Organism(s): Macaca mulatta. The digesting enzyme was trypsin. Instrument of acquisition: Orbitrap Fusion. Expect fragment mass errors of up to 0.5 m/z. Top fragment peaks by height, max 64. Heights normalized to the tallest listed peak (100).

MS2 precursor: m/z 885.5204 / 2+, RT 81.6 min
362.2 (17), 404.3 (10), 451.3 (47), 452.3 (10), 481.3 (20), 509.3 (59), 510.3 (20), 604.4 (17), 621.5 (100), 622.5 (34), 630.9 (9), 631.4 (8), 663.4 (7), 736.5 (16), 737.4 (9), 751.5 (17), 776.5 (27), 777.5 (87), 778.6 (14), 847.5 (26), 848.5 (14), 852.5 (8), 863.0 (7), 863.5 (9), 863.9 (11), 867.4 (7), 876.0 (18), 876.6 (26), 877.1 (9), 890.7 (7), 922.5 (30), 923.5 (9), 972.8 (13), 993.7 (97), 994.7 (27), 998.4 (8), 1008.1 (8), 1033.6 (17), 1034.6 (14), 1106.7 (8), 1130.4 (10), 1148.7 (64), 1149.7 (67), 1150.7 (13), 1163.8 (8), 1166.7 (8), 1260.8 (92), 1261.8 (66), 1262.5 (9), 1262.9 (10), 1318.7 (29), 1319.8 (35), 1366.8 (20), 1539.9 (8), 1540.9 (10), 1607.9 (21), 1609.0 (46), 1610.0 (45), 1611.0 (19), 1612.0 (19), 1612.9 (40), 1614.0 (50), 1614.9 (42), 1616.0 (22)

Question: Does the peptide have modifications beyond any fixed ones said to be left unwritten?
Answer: Yes, specifically a TMTpro tag on the N-terminus and a TMTpro tag on K10.

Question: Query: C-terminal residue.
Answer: Lysine, i.e. K.

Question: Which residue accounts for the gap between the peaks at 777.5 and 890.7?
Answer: Spacing 113.2 -> leucine or isoleucine (L/I), residue mass 113.1.

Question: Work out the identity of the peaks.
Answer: 451.3 (y1), 777.5 (y4), 890.7 (y5), 1166.7 (y7), 1366.8 (y9), 404.3 (b1), 604.4 (b3), 751.5 (b4), 993.7 (b6), 1319.8 (b9), 663.4 (y3-17), 1149.7 (y7-17), 852.5 (a5), 876.6 (parent-18^2), 452.3 (y1 M+1), 778.6 (y4 M+1), 994.7 (b6 M+1), 1150.7 (y7-17 M+1)

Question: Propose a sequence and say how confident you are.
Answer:
- [TMTpro]-VAEFELPQTK[TMTpro] [good, 90%]
- [TMTpro]-GFPGLAGEDGIK[TMTpro] via the M+1 peak [speculative, 5%]

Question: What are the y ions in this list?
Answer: y1, y4, y5, y7 and y9.

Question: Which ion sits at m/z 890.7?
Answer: m/z 890.7 corresponds to y5, i.e. the last 5 residues (LPQTK), charge 1+.

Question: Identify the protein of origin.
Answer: IGBP1 family member C (H9H5J9), residues 123 to 132 (not unique: other genes encoding it, 1).

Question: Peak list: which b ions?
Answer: b1, b3, b4, b6 and b9.